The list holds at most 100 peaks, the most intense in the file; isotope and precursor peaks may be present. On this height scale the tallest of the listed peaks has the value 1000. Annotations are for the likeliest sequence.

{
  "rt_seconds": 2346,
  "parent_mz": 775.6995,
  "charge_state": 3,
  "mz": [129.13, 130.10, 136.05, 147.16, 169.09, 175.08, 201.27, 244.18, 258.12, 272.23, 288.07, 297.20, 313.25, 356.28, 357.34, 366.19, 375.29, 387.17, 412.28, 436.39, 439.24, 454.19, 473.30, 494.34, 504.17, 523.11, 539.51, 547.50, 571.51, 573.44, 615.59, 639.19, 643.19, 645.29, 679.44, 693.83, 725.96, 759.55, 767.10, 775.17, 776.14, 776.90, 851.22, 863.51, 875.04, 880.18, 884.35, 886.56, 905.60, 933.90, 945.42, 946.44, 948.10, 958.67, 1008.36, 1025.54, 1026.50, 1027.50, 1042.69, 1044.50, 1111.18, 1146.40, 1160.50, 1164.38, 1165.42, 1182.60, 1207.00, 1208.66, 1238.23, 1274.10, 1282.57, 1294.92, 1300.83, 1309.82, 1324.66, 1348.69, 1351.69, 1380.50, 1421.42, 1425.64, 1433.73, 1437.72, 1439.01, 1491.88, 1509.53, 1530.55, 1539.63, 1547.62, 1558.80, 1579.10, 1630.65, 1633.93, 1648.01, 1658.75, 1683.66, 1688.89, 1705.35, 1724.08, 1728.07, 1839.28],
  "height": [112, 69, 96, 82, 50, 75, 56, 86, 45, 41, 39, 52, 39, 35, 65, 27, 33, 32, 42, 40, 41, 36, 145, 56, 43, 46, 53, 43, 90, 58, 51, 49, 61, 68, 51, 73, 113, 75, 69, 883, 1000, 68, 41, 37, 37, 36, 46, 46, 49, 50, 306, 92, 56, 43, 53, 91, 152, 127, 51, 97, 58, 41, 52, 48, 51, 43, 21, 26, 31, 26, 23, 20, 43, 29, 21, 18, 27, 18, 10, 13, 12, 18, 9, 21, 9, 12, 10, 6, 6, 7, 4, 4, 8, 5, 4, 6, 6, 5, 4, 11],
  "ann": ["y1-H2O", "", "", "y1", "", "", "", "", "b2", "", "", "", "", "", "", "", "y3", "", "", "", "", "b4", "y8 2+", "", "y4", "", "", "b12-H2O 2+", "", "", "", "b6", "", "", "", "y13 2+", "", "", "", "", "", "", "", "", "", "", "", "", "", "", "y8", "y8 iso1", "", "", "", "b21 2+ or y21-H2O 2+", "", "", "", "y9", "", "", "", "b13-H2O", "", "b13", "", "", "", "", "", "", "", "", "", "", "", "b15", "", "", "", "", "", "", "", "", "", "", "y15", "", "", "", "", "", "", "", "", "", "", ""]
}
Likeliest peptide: QEPVANGAGN[+0.9840]GDAVVPTNEEVEK - 0.90; alternatively QEPVAN[+0.9840]GAGNGDAVVPTNEEVEK - 0.05
Positional isomers that this scan does not fully resolve.
Mods: deamidation on N10 | Chemical formula: C96H153N27O40 | Monoisotopic mass: 2324.0768 Da | Precursor error: -0.1 ppm | Share of listed intensity explained: 21% | Cleavages seen: 11 of 22 | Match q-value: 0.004 | Precursor neutral mass: 2324.077 Da

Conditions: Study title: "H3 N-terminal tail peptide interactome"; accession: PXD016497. In terms of species, the sample is from Xenopus laevis. Sample details: material: egg extract; extract: biotinylated H3.3 N-terminal tail peptide pull-down, streptavidin beads. The enzyme used for digestion was trypsin. Run on Orbitrap Fusion, fragmented with HCD. MS2 resolution: low (0.5 m/z tolerance).